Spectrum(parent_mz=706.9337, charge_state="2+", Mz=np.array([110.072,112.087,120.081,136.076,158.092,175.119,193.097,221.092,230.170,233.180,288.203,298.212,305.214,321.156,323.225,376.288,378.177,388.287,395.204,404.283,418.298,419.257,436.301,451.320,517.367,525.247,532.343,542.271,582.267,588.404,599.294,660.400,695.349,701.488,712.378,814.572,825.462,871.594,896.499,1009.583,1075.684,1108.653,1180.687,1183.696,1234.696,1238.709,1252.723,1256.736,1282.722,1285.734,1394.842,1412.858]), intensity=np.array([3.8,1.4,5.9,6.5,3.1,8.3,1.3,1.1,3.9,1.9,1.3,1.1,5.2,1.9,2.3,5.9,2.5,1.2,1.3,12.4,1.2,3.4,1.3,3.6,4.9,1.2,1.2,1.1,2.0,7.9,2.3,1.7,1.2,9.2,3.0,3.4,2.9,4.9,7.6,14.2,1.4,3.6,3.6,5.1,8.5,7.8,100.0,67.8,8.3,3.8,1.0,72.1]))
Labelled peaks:
* 112.087 = R-17 immonium
* 120.081 = F immonium
* 136.076 = Y immonium
* 158.092 = y1-17
* 175.119 = y1
* 298.212 = internal-IAL
* 305.214 = whole tag
* 321.156 = y2-17
* 376.288 = a1
* 378.177 = y3-17
* 395.204 = y3
* 404.283 = b1
* 517.367 = b2
* 525.247 = y4-17
* 542.271 = y4
* 582.267 = y5-17
* 588.404 = b3
* 599.294 = y5
* 695.349 = y6-17
* 701.488 = b4
* 712.378 = y6
* 814.572 = b5
* 825.462 = y7
* 871.594 = b6
* 896.499 = y8
* 1009.583 = y9
* 1075.684 = b8
* 1412.858 = p
Peptide matches:
* (tmtpro)-VIALLGFGYR [high]
Chemical formula: C62[13C]7H110N14[15N]2O15
Theoretical neutral mass: 1411.8512 Da
Mass error: +1.2 ppm
Bonds covered: 9 of 9
Source protein: Bcl-2 homologous antagonist/killer (BAK1, A0A9F2RDU4)
Protein positions: 132-141
Observed mass: 1411.853 Da

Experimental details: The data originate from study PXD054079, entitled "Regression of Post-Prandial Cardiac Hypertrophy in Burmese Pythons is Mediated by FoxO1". Taxonomy: Python bivittatus. Experimental condition: material: heart ventricle tissue; mixed: pooled feeding timepoints (TMT multiplex). Digestion was done with trypsin. The instrument in this experiment was Q Exactive HF-X. Fragment m/z values are singly charged equivalents where a charge could be assigned, and as recorded otherwise.